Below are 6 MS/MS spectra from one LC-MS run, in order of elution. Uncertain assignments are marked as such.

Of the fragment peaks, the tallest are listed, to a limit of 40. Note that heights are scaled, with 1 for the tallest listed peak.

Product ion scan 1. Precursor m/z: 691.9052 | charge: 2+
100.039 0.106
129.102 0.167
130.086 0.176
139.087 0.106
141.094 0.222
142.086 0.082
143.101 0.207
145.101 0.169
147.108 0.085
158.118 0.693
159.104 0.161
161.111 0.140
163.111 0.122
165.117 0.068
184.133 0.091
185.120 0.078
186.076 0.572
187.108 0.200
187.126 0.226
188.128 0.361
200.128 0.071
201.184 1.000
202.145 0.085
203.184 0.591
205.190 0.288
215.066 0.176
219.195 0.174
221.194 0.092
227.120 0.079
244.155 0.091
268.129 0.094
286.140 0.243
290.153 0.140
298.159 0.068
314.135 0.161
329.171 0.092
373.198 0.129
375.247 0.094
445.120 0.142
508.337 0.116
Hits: {"(+42.01)-GDVEK(+304.21)GK(+304.21)": 0.70, "something unlisted": 0.30}
Measured neutral mass: 1381.796 Da
Identified fragments: y2+ at 508.34 | b1+ at 100.04 | b2+ at 215.07 | b3+ at 314.14 | a3+ at 286.14

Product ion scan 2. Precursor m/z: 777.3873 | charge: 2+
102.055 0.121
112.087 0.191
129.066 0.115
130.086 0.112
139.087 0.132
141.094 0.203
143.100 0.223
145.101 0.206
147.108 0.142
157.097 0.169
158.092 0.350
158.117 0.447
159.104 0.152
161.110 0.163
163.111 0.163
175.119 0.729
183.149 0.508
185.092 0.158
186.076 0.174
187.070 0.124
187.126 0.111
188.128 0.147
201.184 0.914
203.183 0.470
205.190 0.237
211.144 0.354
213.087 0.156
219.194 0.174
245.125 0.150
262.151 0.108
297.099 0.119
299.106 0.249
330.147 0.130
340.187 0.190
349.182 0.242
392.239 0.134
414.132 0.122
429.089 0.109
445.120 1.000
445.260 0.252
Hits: {"(+304.21)-SSGENSPLESSR": 0.85, "something unlisted": 0.15}
Formula: C55[13C]7H104N19[15N]O26; Monoisotopic mass: 1552.7636 Da; Measured neutral mass: 1552.760 Da
Identified fragments: y1+ at 175.12 | y2+ at 262.15 | y3+ at 349.18 | b1+ at 392.24 | y1-NH3+ at 158.09 | y2-NH3+ at 245.13 | imm. E at 102.06 | imm. R-NH3 at 112.09

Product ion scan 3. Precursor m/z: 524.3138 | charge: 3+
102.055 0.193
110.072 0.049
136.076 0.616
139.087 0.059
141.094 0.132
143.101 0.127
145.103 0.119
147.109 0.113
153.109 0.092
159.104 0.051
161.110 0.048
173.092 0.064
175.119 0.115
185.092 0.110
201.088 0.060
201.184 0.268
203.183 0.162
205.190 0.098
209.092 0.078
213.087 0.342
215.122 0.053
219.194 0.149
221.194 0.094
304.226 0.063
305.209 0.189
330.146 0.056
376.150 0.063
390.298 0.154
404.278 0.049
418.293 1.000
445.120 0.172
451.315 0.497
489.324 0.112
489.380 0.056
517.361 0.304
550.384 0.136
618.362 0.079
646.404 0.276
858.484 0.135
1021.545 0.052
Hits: {"(+304.21)-LVEPDYVK(+304.21)": 0.95}
Formula: C59[13C]14H119N15[15N]2O20; Monoisotopic mass: 1569.9228 Da; Measured neutral mass: 1569.920 Da
Identified fragments: y1+ at 451.32 | y2+ at 550.38 | b1+ at 418.29 | b2+ at 517.36 | b3+ at 646.40 | b5+ at 858.48 | b6+ at 1021.55 | a1+ at 390.30 | internal PD-CO at 185.09 | internal PD at 213.09 | internal PDY at 376.15 | imm. E at 102.06 | imm. Y at 136.08 | cleaved tag at 305.21

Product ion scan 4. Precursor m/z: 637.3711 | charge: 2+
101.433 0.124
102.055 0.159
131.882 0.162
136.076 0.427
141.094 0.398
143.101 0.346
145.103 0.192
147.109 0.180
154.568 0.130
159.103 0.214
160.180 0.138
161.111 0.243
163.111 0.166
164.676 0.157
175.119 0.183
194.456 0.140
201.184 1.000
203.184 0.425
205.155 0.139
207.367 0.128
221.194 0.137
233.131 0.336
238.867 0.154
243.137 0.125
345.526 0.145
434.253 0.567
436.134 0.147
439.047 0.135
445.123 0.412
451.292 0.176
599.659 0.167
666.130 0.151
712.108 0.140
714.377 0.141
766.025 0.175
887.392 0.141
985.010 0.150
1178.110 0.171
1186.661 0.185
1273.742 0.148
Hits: unidentified
Measured neutral mass: 1272.728 Da

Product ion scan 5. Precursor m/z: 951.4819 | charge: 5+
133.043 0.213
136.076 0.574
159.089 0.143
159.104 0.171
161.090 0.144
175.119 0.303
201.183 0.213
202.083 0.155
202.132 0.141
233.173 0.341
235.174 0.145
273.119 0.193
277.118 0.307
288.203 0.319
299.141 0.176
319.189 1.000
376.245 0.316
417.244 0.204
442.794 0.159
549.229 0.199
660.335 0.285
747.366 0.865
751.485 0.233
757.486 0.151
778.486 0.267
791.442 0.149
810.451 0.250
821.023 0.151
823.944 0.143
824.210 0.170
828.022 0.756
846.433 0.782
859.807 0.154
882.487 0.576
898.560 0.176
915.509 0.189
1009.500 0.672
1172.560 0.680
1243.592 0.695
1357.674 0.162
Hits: no reliable match
Measured neutral mass: 4752.373 Da

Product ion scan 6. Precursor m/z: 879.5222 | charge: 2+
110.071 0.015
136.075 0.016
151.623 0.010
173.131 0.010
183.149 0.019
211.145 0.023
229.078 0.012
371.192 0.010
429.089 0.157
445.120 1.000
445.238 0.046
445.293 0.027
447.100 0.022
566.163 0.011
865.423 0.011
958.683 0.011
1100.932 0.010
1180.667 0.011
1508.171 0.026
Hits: unknown
Measured neutral mass: 1757.030 Da

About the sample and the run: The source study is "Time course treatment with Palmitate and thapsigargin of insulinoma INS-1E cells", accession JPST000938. Species of origin: Rattus rattus. Sample details: material: INS-1E insulinoma cells; strain: INS-1E. Digestion was done with trypsin. Fragmentation by HCD; spectra measured on LTQ Orbitrap Velos.